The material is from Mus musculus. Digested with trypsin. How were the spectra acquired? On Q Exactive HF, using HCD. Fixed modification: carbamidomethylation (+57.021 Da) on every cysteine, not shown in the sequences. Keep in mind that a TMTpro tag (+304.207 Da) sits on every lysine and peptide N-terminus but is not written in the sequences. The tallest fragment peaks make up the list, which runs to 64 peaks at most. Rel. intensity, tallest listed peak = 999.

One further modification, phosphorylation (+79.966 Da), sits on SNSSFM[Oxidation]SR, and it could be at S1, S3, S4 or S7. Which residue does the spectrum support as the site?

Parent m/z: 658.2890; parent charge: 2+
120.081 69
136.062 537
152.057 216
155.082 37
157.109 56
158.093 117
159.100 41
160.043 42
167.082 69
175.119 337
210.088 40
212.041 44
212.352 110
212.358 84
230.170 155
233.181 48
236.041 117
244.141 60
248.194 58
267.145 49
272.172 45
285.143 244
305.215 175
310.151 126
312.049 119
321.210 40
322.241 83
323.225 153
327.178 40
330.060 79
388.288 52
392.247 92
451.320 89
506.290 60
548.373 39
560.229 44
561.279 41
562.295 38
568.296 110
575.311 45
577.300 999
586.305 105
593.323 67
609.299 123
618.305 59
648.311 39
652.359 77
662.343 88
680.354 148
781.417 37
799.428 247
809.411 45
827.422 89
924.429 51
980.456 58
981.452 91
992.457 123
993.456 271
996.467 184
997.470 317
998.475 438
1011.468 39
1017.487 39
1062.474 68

Placement on S7 fits b4 at 680.354 and b5 at 827.422; placement on S4 does not. A fit to b3 at 593.323, b4 at 680.354 and b5 at 827.422 is obtained with S7 and not with S3. There is a fit between b1 at 392.247, b4 at 680.354 and b5 at 827.422 and S7, and none between b1 at 392.247, b4 at 680.354 and b5 at 827.422 and S1. The peptide is SNSSFM[Oxidation]S[Phospho]R; the site is S7.

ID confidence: 0.99
Peak identities:
175.119: y1 +R
392.247: b1 +S
506.290: b2 +N
593.323: b3 +S
680.354: b4 +S
827.422: b5 +F
157.109: y1-H2O
158.093: y1-NH3
244.141: y2-H3PO4
575.311: b3-H2O
662.343: b4-H2O
809.411: b5-H2O
652.359: a4
799.428: a5
609.299: p-H3PO4(2+)
120.081: immonium F
305.215: whole tag